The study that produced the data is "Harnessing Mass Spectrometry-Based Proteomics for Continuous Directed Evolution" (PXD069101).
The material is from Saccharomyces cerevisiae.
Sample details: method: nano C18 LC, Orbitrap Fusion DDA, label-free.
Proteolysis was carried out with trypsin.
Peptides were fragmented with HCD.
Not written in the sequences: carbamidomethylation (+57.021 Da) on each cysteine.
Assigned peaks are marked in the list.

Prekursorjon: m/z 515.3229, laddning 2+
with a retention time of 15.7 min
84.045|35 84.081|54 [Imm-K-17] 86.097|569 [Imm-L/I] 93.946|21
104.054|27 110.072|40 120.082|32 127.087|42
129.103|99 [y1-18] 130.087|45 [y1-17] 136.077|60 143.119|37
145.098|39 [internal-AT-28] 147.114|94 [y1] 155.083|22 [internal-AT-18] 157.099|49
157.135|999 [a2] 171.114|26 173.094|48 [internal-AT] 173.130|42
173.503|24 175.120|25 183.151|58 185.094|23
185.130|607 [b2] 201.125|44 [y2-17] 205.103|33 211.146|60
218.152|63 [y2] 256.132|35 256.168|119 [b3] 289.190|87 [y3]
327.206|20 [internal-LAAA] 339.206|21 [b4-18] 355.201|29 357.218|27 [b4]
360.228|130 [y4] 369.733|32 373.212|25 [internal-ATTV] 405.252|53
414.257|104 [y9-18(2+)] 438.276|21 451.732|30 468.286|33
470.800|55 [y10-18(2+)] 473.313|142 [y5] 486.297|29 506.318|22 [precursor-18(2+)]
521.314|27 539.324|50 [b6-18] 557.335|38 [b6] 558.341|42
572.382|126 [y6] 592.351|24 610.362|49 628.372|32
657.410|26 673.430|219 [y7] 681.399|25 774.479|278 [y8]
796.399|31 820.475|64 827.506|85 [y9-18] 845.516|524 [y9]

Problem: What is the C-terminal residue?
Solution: Lysine (K).

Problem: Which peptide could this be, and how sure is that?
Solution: ALATTVLAAAK - 99%

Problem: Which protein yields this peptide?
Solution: Flavohemoprotein (YHB1, P39676), residues 56 to 66.